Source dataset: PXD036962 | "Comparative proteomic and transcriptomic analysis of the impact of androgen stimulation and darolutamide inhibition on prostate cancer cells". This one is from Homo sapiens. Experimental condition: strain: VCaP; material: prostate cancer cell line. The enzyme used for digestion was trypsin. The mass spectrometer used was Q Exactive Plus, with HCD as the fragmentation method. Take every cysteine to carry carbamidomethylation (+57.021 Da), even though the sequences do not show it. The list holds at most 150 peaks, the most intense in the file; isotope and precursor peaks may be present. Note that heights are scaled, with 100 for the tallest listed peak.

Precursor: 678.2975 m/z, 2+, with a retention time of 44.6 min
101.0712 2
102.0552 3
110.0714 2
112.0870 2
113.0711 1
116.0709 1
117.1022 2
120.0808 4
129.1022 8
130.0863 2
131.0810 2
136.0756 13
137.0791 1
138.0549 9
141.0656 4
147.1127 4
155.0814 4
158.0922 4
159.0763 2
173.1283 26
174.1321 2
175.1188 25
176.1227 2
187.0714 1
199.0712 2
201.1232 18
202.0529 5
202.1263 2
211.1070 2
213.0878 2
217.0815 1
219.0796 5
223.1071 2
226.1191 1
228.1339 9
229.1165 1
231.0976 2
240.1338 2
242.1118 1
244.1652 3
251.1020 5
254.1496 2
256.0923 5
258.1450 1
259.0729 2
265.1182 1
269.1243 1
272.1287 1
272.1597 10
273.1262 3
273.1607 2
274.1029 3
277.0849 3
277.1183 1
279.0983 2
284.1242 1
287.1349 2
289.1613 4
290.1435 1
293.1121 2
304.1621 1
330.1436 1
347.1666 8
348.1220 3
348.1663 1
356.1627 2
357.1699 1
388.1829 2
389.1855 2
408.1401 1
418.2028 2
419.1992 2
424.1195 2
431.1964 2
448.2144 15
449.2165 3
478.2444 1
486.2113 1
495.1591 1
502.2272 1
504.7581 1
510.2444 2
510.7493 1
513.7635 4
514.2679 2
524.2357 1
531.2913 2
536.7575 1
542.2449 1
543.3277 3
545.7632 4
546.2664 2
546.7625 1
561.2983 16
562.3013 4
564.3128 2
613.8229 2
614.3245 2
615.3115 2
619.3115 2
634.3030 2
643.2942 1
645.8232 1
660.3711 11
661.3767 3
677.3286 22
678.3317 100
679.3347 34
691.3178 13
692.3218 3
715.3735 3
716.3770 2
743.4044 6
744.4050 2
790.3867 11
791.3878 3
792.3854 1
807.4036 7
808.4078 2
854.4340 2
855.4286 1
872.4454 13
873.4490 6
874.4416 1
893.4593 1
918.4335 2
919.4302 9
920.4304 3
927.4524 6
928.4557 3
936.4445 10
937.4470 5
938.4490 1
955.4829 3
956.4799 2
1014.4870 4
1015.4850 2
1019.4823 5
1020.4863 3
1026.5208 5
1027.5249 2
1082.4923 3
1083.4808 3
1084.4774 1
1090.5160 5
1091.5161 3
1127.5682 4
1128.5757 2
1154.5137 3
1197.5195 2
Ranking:
* GTDYEVCIENR (confident)
Modified residues: only the fixed ones
Molecular formula: C55H86N16O22S
Monoisotopic mass: 1354.5823 Da
Mass error: -1.4 ppm
Matched intensity: 18%
Bonds covered: 9 of 10
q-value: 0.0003
Taxon: Homo sapiens
Neutral mass: 1354.580 Da
Order not fixed by the main ion series: G1-T2
Identified fragments:
* 175.1188 = y1
* 691.3178 = y5
* 136.0756 = Y immonium
* 790.3867 = y6
* 919.4302 = y7
* 256.0923 = b3-H2O
* 289.1613 = y2
* 141.0656 = b2-H2O
* 158.0922 = y1-NH3
* 791.3878 = y6 iso1
* 920.4304 = y7 iso1
* 692.3218 = y5 iso1
* 274.1029 = b3
* 1082.4923 = y8
* 102.0552 = E immonium
* 176.1227 = y1 iso1
* 531.2913 = y4
* 418.2028 = y3
* 131.0810 = a2
* 159.0763 = b2
* 1197.5195 = y9
* 112.0870 = R-NH3 immonium
* 408.1401 = int DYE
* 792.3854 = y6 iso2
* 137.0791 = Y immonium iso1